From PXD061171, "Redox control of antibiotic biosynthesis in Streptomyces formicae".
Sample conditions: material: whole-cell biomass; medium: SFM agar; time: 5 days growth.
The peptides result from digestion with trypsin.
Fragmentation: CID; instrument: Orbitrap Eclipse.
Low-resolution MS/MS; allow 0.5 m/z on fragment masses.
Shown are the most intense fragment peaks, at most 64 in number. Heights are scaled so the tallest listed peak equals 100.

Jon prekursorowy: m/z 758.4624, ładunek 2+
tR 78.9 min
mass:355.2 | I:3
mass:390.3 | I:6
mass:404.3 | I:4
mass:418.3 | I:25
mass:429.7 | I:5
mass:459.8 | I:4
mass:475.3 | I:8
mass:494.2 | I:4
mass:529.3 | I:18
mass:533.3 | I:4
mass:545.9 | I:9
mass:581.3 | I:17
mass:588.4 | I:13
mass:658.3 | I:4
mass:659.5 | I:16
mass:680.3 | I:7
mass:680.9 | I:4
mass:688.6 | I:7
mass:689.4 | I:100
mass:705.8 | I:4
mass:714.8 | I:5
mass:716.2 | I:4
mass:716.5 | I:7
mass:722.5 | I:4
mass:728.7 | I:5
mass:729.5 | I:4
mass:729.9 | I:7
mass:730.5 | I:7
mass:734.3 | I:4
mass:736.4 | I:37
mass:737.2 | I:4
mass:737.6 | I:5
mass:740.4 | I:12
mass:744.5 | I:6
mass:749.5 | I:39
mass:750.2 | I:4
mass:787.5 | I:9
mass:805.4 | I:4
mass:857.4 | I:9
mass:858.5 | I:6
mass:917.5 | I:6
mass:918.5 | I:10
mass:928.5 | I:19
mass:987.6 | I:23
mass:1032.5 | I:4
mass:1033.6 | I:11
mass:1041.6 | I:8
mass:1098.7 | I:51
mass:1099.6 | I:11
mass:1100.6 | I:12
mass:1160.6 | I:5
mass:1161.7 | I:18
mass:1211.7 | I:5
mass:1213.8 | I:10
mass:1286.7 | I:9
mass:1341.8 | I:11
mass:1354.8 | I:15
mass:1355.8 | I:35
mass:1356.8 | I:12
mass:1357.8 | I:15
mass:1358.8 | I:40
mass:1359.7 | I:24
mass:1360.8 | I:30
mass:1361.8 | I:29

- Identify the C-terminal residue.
  Arginine [R].

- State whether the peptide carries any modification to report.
  Yes, specifically a TMTpro tag on the N-terminus.

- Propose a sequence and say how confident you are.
  [TMTpro]-LGLAQAELLQR (0.99)

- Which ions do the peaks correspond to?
  y10 1098.7 | p-H2O 2+ 749.5 | b1 418.3 | b7 987.6 | y8 928.5 | y4 529.3 | b4 659.5 | b3 588.4 | b8 1100.6 | y10 13C 1099.6 | b10 1341.8 | b9 1213.8 | y7 857.4 | b5 787.5 | y9 1041.6 | b2 475.3 | a1 390.3 | y5 658.3

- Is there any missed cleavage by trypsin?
  It has none.

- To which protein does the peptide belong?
  Thioredoxin domain-containing protein EC-YbbN (KY5_5545, A0A291QGI2), residues 228 to 238.